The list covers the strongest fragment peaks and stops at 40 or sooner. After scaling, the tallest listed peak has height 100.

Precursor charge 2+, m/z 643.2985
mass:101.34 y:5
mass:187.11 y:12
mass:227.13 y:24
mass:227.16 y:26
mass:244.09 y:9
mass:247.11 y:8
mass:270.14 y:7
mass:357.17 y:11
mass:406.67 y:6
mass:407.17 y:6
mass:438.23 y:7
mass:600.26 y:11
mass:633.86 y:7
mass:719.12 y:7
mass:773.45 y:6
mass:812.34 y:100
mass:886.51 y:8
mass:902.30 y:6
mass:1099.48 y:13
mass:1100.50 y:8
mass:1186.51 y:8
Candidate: VSSSLPDIC(+45.99)YR (probable)
Modified residues: methylthio (MMTS) blocking on C9; Monoisotopic mass: 1284.5842 Da; Cleavages seen: 4 of 10; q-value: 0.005; Protein: CCHC-type zinc finger nucleic acid binding protein (CNBP, P62633); Organism: Homo sapiens; Observed mass: 1284.582 Da; Stretches of unproven order: S3-L5, P6-D7, I8-R11
Identified fragments: 812.34 (y6), 1099.48 (y9), 187.11 (b2), 600.26 (y4), 1186.51 (y10), 407.17 (y6^2 13C), 406.67 (y6^2)

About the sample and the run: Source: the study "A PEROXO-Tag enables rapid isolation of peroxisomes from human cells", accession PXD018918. The sample under study is from Homo sapiens. The sample: strain: HEK293T; material: whole-cell lysate; extract: none (whole-cell digest); pool: Control-PEROXO and HA-PEROXO cells combined, high pH fractionated. The proteins were cleaved with trypsin. The experiment used Q Exactive HF-X as its mass spectrometer.